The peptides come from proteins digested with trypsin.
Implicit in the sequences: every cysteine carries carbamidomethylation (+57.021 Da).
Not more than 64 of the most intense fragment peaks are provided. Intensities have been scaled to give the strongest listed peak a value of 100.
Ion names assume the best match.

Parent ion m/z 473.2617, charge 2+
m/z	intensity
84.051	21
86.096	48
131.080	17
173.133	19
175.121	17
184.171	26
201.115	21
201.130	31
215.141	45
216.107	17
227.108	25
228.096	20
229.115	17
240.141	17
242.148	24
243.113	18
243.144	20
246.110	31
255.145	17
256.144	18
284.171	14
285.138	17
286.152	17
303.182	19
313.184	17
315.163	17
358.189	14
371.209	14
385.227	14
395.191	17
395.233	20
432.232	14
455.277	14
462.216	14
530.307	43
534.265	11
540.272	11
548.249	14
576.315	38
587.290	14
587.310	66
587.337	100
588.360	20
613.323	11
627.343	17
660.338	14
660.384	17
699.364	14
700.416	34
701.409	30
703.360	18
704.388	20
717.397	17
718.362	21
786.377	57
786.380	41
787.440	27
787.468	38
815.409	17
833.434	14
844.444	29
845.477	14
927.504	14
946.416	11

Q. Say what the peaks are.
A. 587.337 = y(5); 86.096 = imm. L/I; 530.307 = y(4); 700.416 = y(6); 246.110 = b(3); 701.409 = y(6) isotope; 844.444 = y(8); 787.440 = y(7); 228.096 = b(3)-H2O; 303.182 = y(2); 131.080 = a(2); 286.152 = y(2)-NH3; 175.121 = y(1); 385.227 = y(7)-H2O++

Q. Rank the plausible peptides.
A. TGSLGNLQR
Confidence: confident, 99%